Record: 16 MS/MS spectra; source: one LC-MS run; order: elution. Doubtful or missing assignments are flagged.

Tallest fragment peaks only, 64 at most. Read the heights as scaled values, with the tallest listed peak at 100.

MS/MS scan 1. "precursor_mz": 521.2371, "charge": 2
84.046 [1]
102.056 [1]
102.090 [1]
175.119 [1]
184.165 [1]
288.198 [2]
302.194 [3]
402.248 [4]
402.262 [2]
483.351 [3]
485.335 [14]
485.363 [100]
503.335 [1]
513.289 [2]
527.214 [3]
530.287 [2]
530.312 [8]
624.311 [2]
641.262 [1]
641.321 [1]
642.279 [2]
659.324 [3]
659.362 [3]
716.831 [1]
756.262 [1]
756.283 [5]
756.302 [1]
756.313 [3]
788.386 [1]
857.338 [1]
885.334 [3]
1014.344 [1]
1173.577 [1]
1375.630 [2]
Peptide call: unidentified

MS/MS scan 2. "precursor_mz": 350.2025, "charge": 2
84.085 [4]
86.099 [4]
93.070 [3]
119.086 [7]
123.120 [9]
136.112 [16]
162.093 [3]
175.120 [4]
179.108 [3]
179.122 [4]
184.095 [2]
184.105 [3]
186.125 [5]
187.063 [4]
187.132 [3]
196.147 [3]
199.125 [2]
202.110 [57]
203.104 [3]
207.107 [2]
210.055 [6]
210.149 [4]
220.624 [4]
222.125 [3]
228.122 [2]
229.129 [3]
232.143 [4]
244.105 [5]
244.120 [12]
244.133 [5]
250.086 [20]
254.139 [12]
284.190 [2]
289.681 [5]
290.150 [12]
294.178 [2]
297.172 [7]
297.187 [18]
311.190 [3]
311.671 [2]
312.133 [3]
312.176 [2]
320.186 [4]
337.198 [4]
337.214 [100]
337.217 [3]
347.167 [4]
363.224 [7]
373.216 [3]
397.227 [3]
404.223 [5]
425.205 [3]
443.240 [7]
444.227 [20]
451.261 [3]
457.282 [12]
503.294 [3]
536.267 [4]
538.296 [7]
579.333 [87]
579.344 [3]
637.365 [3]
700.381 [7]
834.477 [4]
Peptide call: no confident match

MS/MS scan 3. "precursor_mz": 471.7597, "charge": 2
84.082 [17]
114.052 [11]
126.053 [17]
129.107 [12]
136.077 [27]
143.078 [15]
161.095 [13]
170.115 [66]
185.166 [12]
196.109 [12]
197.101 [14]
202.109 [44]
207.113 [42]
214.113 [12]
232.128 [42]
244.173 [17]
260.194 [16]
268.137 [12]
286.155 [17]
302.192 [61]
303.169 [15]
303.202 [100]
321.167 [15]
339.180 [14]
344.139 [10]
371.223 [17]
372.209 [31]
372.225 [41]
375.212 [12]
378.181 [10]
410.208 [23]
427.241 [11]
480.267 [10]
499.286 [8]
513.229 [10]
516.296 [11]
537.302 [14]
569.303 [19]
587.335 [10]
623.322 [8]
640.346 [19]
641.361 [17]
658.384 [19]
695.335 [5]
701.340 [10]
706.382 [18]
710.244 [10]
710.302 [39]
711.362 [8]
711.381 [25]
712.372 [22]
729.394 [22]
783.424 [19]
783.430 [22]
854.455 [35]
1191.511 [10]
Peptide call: no peptide assigned

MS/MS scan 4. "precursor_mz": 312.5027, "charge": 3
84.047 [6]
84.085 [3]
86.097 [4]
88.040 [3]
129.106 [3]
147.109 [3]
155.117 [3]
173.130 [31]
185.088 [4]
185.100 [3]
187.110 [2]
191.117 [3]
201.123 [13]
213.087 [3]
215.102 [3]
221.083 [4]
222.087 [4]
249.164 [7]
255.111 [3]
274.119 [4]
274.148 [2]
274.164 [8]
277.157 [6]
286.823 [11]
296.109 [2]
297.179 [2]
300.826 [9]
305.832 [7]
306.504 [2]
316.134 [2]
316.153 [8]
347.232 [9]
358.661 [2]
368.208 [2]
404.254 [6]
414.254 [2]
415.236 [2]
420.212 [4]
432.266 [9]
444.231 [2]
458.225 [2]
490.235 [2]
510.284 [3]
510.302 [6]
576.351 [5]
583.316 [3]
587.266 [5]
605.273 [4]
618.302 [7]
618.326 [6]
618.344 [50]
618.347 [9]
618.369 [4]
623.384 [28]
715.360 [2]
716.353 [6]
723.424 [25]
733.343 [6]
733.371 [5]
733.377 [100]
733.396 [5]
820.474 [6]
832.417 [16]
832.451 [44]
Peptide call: no peptide assigned

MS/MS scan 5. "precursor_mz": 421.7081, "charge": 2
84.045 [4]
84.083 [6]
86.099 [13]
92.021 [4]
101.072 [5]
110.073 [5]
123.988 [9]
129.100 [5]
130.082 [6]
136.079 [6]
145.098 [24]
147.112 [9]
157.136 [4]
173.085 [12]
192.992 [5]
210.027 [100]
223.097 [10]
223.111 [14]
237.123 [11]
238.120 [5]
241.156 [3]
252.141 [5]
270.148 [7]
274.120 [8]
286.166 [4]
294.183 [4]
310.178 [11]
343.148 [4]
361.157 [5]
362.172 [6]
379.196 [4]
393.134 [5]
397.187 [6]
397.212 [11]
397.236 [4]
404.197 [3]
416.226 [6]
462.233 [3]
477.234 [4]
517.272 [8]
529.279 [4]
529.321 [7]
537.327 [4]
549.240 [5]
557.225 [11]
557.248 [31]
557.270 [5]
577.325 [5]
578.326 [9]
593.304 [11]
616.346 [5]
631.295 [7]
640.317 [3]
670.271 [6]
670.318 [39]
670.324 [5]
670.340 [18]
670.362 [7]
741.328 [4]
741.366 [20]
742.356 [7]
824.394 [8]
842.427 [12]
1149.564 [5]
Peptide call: TALC[+57.0215]SYK (highly likely, 95%)
What each peak is:
  84.083 K-NH3 immonium
  86.099 L/I immonium
  129.100 y1-H2O
  130.082 y1-NH3
  145.098 a2
  147.112 y1
  173.085 b2
  286.166 b3
  310.178 y2
  343.148 internal-LC[+57.0215]S-H2O
  361.157 internal-LC[+57.0215]S
  362.172 y6-H2O++
  379.196 y3-H2O
  397.212 y3
  557.248 y4
  670.324 y5
  741.366 y6

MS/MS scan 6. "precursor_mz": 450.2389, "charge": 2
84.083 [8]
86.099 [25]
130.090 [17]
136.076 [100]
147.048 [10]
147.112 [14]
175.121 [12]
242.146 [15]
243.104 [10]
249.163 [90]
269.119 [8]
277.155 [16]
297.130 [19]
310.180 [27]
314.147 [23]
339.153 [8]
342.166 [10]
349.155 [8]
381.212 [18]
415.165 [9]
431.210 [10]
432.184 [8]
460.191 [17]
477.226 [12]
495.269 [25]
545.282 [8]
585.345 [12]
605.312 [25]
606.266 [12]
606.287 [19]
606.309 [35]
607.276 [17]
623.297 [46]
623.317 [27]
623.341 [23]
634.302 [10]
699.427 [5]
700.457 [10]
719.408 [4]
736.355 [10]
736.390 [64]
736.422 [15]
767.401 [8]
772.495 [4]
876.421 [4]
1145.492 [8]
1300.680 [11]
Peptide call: YLQNAYK (almost certain, 98%)
What each peak is:
  84.083 K-NH3 immonium
  86.099 L/I immonium
  130.090 y1-NH3
  136.076 Y immonium
  147.112 y1
  242.146 internal-LQ
  249.163 a2
  277.155 b2
  310.180 y2
  314.147 internal-QNA
  349.155 internal-NAY
  381.212 y3
  495.269 y4
  606.287 y5-NH3
  623.317 y5
  736.390 y6

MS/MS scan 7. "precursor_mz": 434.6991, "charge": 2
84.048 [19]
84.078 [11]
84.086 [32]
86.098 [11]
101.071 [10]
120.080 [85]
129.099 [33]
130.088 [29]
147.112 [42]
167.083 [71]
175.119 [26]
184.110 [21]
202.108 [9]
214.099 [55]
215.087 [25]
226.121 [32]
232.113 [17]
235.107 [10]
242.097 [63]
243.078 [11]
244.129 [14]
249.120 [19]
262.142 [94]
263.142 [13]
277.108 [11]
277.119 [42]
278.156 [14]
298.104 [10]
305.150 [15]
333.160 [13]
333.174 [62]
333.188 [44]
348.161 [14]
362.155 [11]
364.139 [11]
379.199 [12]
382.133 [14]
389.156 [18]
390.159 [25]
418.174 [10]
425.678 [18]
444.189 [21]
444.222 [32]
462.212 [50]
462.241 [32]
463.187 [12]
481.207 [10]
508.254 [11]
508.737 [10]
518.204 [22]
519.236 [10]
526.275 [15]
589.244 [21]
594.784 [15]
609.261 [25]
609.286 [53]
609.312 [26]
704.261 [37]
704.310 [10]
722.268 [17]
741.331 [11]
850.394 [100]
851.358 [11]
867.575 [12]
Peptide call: QMFEADK (highly likely, 95%)
What each peak is:
  84.078 K-NH3 immonium
  101.071 a1
  120.080 F immonium
  129.099 y1-H2O
  130.088 y1-NH3
  147.112 y1
  232.113 a2
  242.097 b2-H2O
  243.078 b2-NH3
  244.129 y2-H2O
  249.120 internal-FE-CO
  262.142 y2
  263.142 y2 13C
  277.119 internal-FE
  305.150 y5++
  333.174 y3
  362.155 y6-NH3++
  389.156 b3-H2O
  390.159 b3-NH3
  425.678 precursor-H2O++
  444.222 y4-H2O
  462.212 y4
  518.204 b4-H2O
  589.244 b5-H2O
  609.286 y5
  704.261 b6-H2O
  722.268 b6

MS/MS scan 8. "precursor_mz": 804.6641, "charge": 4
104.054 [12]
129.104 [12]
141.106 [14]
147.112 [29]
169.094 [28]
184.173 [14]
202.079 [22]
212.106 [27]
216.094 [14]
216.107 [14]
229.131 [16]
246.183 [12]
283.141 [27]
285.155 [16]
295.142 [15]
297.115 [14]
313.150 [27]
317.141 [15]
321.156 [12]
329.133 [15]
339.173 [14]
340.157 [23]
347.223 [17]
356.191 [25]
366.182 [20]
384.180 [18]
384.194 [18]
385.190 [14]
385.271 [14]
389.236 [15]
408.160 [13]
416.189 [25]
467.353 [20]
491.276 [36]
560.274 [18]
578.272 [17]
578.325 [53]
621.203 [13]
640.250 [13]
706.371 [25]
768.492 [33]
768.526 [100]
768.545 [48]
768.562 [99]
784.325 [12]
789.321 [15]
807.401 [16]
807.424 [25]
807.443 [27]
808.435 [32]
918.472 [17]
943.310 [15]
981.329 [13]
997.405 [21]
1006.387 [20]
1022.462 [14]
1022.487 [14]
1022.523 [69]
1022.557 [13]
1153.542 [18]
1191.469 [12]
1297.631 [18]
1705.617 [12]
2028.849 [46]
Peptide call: unknown

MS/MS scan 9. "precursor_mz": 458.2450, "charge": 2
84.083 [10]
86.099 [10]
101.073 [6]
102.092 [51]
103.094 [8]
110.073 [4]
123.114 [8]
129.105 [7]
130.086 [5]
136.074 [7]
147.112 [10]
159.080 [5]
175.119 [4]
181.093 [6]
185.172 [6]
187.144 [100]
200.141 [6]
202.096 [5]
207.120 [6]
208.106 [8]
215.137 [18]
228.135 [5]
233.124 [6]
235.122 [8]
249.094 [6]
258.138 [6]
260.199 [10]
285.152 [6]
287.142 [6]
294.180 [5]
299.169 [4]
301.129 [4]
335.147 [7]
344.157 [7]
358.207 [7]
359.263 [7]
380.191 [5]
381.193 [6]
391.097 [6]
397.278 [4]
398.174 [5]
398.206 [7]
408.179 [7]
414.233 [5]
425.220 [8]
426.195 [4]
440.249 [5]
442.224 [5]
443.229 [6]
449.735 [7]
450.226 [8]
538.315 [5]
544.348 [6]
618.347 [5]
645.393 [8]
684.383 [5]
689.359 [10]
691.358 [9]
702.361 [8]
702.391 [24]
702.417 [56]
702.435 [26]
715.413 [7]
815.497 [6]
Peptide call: none found

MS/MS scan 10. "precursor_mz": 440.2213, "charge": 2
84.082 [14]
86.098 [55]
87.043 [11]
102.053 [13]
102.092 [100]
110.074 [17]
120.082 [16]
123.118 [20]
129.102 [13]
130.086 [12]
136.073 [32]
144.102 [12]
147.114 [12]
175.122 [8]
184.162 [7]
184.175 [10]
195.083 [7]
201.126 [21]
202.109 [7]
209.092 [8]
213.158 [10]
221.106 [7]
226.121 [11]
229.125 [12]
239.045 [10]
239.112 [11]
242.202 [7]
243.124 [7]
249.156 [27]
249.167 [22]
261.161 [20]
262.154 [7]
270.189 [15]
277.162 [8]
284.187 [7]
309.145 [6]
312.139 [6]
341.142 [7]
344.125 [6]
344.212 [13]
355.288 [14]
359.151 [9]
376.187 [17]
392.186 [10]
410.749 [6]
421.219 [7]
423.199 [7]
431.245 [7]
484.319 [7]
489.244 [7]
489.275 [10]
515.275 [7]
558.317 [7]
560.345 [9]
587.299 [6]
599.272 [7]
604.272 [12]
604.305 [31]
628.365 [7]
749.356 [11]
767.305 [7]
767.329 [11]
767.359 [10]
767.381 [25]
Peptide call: not identified

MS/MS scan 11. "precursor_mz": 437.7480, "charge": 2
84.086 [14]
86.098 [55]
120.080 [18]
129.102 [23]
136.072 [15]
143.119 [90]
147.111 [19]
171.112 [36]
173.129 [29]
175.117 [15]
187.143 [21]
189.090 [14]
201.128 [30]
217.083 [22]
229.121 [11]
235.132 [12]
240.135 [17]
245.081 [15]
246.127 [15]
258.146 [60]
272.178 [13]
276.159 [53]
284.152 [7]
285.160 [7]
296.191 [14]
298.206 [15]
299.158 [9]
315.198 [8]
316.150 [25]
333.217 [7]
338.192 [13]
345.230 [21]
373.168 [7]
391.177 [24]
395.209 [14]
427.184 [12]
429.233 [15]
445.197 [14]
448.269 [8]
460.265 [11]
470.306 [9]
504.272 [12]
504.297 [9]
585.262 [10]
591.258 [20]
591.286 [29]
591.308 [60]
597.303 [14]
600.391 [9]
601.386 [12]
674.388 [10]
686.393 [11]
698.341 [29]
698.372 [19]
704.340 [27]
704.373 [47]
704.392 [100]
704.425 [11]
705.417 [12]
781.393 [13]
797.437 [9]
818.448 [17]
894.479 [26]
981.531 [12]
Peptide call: AVLSIDEK (highly likely, 95%)
What each peak is:
  86.098 L/I immonium
  129.102 y1-H2O
  143.119 a2
  147.111 y1
  171.112 b2
  173.129 internal-LS-CO
  201.128 internal-LS
  217.083 internal-DE-CO
  229.121 internal-ID
  245.081 internal-DE
  258.146 y2-H2O
  276.159 y2
  316.150 internal-SID
  373.168 y3-H2O
  391.177 y3
  429.233 precursor-NH3++
  445.197 internal-SIDE
  504.272 y4
  591.308 y5
  686.393 y6-H2O
  704.392 y6

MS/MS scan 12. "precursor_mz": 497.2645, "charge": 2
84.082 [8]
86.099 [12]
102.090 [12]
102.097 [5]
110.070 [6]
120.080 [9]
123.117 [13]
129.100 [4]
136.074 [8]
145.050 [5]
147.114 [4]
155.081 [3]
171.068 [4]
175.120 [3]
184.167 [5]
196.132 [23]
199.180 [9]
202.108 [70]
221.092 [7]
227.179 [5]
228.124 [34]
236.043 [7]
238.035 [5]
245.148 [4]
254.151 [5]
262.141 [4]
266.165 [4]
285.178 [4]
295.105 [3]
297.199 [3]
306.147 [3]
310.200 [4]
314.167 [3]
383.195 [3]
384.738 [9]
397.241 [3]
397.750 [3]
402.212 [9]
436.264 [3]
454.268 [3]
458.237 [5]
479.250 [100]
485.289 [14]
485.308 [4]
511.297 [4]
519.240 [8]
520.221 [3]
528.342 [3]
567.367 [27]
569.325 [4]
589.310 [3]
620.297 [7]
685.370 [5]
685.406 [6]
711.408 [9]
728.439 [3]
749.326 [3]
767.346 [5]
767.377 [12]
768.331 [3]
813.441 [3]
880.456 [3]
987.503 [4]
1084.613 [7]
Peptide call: none found

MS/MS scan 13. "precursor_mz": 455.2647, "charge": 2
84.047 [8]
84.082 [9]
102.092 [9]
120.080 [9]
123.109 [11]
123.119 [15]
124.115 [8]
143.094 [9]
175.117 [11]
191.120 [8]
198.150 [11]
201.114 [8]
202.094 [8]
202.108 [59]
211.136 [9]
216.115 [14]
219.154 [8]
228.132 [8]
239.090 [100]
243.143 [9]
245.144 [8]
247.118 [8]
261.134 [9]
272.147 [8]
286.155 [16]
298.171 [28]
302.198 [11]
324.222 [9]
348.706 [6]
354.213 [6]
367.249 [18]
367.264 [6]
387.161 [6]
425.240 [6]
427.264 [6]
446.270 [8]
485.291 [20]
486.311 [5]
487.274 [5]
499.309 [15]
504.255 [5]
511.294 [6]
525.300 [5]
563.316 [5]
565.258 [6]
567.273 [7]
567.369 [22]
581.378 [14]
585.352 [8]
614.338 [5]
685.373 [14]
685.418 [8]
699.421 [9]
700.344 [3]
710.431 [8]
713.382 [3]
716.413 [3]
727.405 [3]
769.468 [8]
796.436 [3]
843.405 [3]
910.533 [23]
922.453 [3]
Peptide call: no reliable match

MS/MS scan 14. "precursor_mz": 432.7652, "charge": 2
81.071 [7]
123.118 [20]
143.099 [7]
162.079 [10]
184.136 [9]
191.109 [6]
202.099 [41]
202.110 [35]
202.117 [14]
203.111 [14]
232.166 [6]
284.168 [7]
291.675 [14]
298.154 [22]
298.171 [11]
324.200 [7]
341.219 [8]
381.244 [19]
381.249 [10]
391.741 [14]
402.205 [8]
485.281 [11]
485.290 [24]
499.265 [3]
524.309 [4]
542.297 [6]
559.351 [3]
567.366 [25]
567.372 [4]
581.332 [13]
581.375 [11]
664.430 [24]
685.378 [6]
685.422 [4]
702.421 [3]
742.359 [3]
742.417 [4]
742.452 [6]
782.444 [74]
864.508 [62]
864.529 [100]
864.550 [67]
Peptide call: not identified

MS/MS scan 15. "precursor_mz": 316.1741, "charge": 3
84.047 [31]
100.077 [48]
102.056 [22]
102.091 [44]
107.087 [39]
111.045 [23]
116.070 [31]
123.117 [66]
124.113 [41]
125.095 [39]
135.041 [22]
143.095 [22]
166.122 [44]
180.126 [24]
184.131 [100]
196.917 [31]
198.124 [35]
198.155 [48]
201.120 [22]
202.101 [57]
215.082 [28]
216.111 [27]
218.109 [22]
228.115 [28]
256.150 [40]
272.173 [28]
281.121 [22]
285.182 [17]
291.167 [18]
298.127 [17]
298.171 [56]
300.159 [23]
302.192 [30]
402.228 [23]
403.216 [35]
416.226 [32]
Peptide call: not identified

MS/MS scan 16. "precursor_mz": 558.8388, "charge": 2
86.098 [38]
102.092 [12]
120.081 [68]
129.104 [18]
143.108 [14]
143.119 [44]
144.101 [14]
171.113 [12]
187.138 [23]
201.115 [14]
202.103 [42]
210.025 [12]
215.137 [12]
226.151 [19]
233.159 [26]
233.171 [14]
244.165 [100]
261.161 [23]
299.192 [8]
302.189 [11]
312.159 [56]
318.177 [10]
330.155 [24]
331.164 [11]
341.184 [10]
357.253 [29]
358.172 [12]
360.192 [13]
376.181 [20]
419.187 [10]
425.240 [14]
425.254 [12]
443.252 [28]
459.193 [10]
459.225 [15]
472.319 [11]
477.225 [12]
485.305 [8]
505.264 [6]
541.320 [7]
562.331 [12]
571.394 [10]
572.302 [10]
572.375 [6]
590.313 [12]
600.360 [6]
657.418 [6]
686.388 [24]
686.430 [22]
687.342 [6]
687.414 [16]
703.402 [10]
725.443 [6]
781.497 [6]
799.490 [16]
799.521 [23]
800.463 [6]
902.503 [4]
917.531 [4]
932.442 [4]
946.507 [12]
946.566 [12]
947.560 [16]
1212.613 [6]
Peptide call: GIFLDTILPK (highly likely, 90%)
What each peak is:
  86.098 L/I immonium
  120.081 F immonium
  129.104 y1-H2O
  143.119 a2
  171.113 b2
  226.151 y2-H2O
  244.165 y2
  318.177 b3
  357.253 y3
  376.181 internal-FLD
  443.252 internal-LDTI
  571.394 y5
  686.388 y6
  781.497 y7-H2O
  799.490 y7
  946.566 y8

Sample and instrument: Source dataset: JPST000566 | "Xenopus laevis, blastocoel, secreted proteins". This one is from Xenopus laevis. Proteome analysis of blastocoel fluid from Xenopus laevis embryos to identify secreted proteins, using sensitive nanoLC-MS/MS with miniaturized spray columns. Proteins were digested with trypsin.